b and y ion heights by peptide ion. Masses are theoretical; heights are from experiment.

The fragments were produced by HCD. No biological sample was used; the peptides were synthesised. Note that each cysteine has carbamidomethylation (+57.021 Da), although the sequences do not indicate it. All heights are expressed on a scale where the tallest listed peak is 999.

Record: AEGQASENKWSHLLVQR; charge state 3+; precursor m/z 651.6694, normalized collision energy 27
#1 175.119/80 y(1)
#2 201.087/500 b(2)
#3 258.108/80 b(3)
#4 303.178/60 y(2)
#5 383.240/90 y(6) 2+
#6 386.167/130 b(4)
#7 402.246/130 y(3)
#8 426.756/50 y(7) 2+
#9 457.204/90 b(5)
#10 515.330/300 y(4)
#11 519.796/30 y(8) 2+
#12 583.843/50 y(9) 2+
#13 628.414/280 y(5)
#14 640.865/160 y(10) 2+
#15 663.297/90 b(12) 2+
#16 673.279/10 b(7)
#17 705.386/110 y(11) 2+
#18 719.839/80 b(13) 2+
#19 748.902/719 y(12) 2+
#20 765.473/130 y(6)
#21 784.421/999 y(13) 2+
#22 825.915/20 b(15) 2+
#23 848.450/90 y(14) 2+
#24 852.505/160 y(7)
#25 876.961/989 y(15) 2+
#26 915.417/20 b(9)
#27 941.482/40 y(16) 2+
#28 1038.584/130 y(8)
#29 1101.496/20 b(10)
#30 1188.528/30 b(11)

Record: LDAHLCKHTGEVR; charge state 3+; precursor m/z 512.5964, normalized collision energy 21
#1 175.119/57 y(1)
#2 229.118/200 b(2)
#3 274.187/571 y(2)
#4 300.155/57 b(3)
#5 349.683/685 y(6) 2+
#6 419.716/114 b(7) 2+
#7 460.251/228 y(4)
#8 488.245/342 b(8) 2+
#9 493.745/257 y(8) 2+
#10 538.769/314 b(9) 2+
#11 550.298/542 b(5)
#12 561.299/485 y(5)
#13 618.817/371 y(10) 2+
#14 631.801/999 b(11) 2+
#15 654.336/428 y(11) 2+
#16 681.335/57 b(12) 2+
#17 698.358/114 y(6)
#18 710.329/57 b(6)
#19 711.849/314 y(12) 2+
#20 838.424/257 b(7)

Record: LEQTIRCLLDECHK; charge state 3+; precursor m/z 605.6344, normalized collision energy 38
#1 147.113/629 y(1)
#2 243.134/859 b(2)
#3 284.172/999 y(2)
#4 344.640/40 y(5) 2+
#5 371.193/90 b(3)
#6 444.202/569 y(3)
#7 451.232/20 b(7) 2+
#8 472.240/40 b(4)
#9 537.739/20 y(8) 2+
#10 573.245/619 y(4)
#11 615.790/170 y(9) 2+
#12 672.332/190 y(10) 2+
#13 688.272/679 y(5)
#14 722.855/729 y(11) 2+
#15 741.425/90 b(6)
#16 786.885/749 y(12) 2+
#17 801.356/330 y(6)
#18 851.406/679 y(13) 2+
#19 901.456/190 b(7)
#20 914.440/90 y(7)
#21 1014.540/190 b(8)
#22 1074.471/100 y(8)
#23 1242.651/40 b(10)
#24 1444.703/30 y(11)

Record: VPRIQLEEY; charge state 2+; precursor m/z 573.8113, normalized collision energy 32
#1 182.081/659 y(1)
#2 197.128/20 b(2)
#3 297.690/140 b(5) 2+
#4 311.124/60 y(2)
#5 353.230/70 b(3)
#6 354.232/70 b(6) 2+
#7 418.753/90 b(7) 2+
#8 466.314/50 b(4)
#9 483.274/20 b(8) 2+
#10 594.372/410 b(5)
#11 707.456/420 b(6)
#12 836.499/999 b(7)
#13 950.494/60 y(7)
#14 965.541/619 b(8)
#15 1047.547/180 y(8)

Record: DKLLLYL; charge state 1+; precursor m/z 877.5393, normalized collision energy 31
#1 244.129/380 b(2)
#2 295.165/250 y(2)
#3 357.213/639 b(3)
#4 470.297/999 b(4)
#5 583.381/689 b(5)
#6 746.445/360 b(6)

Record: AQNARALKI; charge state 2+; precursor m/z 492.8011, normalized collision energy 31
#1 132.102/120 y(1)
#2 200.103/430 b(2)
#3 260.197/310 y(2)
#4 271.146/40 b(5) 2+
#5 314.146/50 b(3)
#6 373.281/20 y(3)
#7 393.253/50 y(7) 2+
#8 427.254/30 b(8) 2+
#9 457.283/100 y(8) 2+
#10 541.284/90 b(5)
#11 600.419/60 y(5)
#12 612.321/230 b(6)
#13 671.456/170 y(6)
#14 725.405/999 b(7)
#15 785.499/969 y(7)
#16 853.500/290 b(8)
#17 913.558/30 y(8)

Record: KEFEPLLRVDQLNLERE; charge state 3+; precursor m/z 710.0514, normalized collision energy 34
#1 148.060/40 y(1)
#2 258.145/120 b(2)
#3 304.162/140 y(2)
#4 405.213/50 b(3)
#5 433.204/30 y(3)
#6 534.256/50 b(4)
#7 546.288/30 y(4)
#8 614.340/30 b(10) 2+
#9 636.339/30 y(10) 2+
#10 660.331/60 y(5)
#11 692.881/40 y(11) 2+
#12 744.393/10 b(6)
#13 749.423/40 y(12) 2+
#14 773.415/40 y(6)
#15 791.933/10 b(13) 2+
#16 797.949/999 y(13) 2+
#17 862.471/190 y(14) 2+
#18 901.474/180 y(7)
#19 936.005/839 y(15) 2+
#20 1000.526/549 y(16) 2+
#21 1016.501/40 y(8)
#22 1115.569/30 y(9)

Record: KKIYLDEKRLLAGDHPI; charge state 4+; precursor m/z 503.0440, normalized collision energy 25
#1 129.102/428 b(2) 2+
#2 132.102/71 y(1)
#3 229.155/999 y(2)
#4 257.197/36 b(2)
#5 323.718/36 b(5) 2+
#6 373.893/36 y(10) 3+
#7 381.231/36 b(6) 2+
#8 416.907/714 y(11) 3+
#9 455.249/36 y(12) 3+
#10 467.626/71 b(11) 3+
#11 538.262/71 y(5)
#12 547.298/36 y(14) 3+
#13 548.654/36 b(14) 3+
#14 560.335/107 y(10) 2+
#15 594.340/535 b(15) 3+
#16 624.857/143 y(11) 2+
#17 627.691/500 y(16) 3+
#18 682.370/178 y(12) 2+
#19 738.912/71 y(13) 2+
#20 761.456/214 b(6)
#21 820.444/71 y(14) 2+
#22 822.478/143 b(14) 2+

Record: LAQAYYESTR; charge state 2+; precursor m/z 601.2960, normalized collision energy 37
#1 175.119/180 y(1)
#2 185.128/240 b(2)
#3 276.167/60 y(2)
#4 313.187/230 b(3)
#5 328.156/20 y(5) 2+
#6 363.199/320 y(3)
#7 384.224/50 b(4)
#8 492.241/370 y(4)
#9 655.305/689 y(5)
#10 818.368/899 y(6)
#11 889.405/999 y(7)
#12 1017.464/320 y(8)
#13 1088.501/190 y(9)

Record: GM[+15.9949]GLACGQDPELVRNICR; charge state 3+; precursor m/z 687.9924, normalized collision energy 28
#1 175.119/20 y(1)
#2 205.064/140 b(2)
#3 262.086/230 b(3)
#4 375.170/80 b(4)
#5 446.207/60 b(5)
#6 465.769/20 y(7) 2+
#7 578.816/839 y(9) 2+
#8 606.237/20 b(6)
#9 636.330/90 y(10) 2+
#10 700.359/70 y(11) 2+
#11 728.870/539 y(12) 2+
#12 808.885/769 y(13) 2+
#13 844.404/999 y(14) 2+
#14 900.946/100 y(15) 2+
#15 906.344/20 b(9)
#16 929.457/559 y(16) 2+
#17 1156.625/20 y(9)